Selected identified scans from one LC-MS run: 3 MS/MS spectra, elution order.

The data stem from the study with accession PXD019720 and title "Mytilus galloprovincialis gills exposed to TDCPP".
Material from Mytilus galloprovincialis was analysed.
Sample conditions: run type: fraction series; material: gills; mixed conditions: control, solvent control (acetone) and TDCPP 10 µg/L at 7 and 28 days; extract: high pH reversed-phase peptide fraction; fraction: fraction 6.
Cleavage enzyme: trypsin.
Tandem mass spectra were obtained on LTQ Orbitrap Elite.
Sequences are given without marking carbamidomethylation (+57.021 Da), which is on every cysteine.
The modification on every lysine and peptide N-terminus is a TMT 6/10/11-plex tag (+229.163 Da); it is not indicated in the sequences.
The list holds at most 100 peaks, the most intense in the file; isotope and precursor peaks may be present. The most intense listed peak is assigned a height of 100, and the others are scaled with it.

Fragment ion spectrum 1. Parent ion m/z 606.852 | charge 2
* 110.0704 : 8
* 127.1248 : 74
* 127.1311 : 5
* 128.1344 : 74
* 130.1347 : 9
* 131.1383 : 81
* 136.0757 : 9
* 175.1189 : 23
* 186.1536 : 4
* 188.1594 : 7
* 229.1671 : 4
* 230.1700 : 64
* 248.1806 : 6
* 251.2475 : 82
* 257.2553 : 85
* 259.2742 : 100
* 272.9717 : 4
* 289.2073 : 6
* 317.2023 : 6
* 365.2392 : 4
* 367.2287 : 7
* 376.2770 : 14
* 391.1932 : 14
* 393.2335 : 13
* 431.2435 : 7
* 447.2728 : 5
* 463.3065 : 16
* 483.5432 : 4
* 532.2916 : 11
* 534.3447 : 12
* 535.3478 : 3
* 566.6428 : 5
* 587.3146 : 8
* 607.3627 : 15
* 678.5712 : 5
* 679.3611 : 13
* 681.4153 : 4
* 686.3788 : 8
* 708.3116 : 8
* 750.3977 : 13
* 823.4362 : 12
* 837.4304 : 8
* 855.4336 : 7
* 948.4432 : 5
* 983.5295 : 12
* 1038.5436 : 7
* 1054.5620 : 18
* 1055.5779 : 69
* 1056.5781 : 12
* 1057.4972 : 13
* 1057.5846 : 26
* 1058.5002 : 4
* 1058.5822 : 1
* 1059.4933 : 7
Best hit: SNTFASK (prob. 0.90)
Fragment annotation:
127.1248,reporter ion
127.1311,reporter ion
128.1344,reporter ion
130.1347,reporter ion
131.1383,reporter ion
230.1700,whole tag
289.2073,a1+
317.2023,b1+
376.2770,y1+
431.2435,b2+
463.3065,y2+
532.2916,b3+
534.3447,y3+
535.3478,y3+ isotope
679.3611,b4+
681.4153,y4+
750.3977,b5+
837.4304,b6+
Probable second peptide in the scan: YITTDTDR, charge 2, m/z 607.32; its peaks: y1+ 175.1189, y3+ 391.1932, b3+ 607.3627, y6+ 708.3116, b5+ 823.4362

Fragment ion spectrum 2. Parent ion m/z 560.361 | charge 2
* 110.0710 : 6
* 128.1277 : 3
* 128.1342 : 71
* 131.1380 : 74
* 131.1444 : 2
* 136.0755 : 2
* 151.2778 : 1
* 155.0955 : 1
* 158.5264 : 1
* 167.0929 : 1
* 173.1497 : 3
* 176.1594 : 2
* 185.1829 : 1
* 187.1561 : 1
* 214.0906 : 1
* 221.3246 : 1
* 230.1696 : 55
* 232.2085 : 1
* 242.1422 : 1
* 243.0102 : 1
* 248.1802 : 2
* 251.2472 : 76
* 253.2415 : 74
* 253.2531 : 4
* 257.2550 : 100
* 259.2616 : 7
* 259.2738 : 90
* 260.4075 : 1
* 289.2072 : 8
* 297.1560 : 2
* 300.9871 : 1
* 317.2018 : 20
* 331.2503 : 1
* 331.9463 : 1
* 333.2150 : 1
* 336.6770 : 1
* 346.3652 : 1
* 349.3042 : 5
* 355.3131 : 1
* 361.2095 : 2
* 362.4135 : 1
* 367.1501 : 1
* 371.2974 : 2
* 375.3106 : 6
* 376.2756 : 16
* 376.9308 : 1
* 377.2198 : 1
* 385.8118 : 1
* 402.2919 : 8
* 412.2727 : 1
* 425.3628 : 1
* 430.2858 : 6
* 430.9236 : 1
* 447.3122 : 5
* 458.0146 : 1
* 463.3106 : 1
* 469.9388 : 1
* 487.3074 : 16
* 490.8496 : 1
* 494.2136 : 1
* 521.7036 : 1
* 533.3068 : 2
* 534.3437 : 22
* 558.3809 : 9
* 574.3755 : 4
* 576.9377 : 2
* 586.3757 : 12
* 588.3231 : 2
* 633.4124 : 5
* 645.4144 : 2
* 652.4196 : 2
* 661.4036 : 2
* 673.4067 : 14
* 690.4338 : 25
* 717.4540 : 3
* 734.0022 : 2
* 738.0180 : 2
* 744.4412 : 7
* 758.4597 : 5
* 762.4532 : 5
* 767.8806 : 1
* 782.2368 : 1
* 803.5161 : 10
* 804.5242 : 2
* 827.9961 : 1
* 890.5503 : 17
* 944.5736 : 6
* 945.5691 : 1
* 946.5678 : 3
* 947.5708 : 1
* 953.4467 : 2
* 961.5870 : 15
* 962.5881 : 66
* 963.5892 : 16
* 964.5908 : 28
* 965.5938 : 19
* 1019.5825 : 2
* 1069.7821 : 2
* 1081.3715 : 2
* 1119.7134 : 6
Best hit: SIGVSAK (prob. 0.99)
Fragment annotation:
128.1277,reporter ion
128.1342,reporter ion
131.1380,reporter ion
131.1444,reporter ion
230.1696,whole tag
289.2072,a1+
317.2018,b1+
376.2756,y1+
402.2919,a2+
412.2727,b2-H2O+
430.2858,b2+
447.3122,y2+
487.3074,b3+
534.3437,y3+
558.3809,a4+
586.3757,b4+
633.4124,y4+
645.4144,a5+
673.4067,b5+
690.4338,y5+
744.4412,b6+
803.5161,y6+
804.5242,y6+ isotope
1119.7134,precursor+

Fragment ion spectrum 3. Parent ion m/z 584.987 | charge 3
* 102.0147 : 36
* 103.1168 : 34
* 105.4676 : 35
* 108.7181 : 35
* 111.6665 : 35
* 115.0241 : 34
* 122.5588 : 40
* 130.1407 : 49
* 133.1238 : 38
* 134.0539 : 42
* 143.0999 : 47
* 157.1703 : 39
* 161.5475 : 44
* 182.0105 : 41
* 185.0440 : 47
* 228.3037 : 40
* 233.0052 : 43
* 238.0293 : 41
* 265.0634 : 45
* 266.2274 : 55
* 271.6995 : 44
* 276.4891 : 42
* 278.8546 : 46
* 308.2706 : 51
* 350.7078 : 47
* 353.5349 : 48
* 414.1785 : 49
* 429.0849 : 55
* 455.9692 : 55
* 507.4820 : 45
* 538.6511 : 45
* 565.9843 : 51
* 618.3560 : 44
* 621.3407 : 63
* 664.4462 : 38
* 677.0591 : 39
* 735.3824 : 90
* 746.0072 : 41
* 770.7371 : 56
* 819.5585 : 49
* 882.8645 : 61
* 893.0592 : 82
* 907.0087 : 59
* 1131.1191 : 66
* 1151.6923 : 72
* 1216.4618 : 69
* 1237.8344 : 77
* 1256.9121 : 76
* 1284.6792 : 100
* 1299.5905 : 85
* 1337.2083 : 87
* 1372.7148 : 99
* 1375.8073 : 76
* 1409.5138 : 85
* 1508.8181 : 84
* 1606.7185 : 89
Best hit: YLDNLTWSSVVAR (prob. 0.90)
Fragment annotation:
130.1407,reporter ion
618.3560,y6+
621.3407,b3+
735.3824,b4+